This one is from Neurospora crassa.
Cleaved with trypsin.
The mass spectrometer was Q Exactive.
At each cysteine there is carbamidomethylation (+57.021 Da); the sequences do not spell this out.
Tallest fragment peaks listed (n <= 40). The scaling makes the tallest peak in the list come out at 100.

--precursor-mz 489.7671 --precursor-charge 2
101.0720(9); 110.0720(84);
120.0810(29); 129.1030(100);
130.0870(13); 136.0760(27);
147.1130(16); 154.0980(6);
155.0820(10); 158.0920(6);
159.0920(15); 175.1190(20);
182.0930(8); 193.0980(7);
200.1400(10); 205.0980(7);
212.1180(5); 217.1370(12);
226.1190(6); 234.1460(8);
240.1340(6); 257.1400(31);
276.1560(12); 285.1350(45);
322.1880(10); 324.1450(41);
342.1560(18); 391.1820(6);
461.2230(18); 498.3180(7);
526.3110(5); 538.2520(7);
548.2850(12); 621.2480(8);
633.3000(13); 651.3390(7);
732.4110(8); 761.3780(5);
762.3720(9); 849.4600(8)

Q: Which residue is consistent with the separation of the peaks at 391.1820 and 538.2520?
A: It works out to 147.0700, which fits phenylalanine (F) (residue mass 147.0684).

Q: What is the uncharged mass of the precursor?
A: 977.520 Da, calculated as (m/z − 1.00728) × 2.

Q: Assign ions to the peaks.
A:
y1: 147.1130
y2: 276.1560
y3: 391.1820
y4: 538.2520
y5: 651.3390
b2: 200.1400
y1-H2O: 129.1030
y1-NH3: 130.0870
y6-H2O: 761.3780
y6-NH3: 762.3720
immonium Q: 101.0720
immonium F: 120.0810

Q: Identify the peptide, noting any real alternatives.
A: AKQLFDEK (99%)

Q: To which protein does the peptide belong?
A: Saccharopine dehydrogenase [NAD(+), L-lysine-forming] (lys-4, Q7SFX6), residues 354 to 361.

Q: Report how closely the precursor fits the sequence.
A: +1.5 ppm, based on a calculated m/z of 489.7664.

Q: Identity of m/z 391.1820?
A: m/z 391.1820 corresponds to y3, i.e. the last 3 residues (DEK), charge 1+.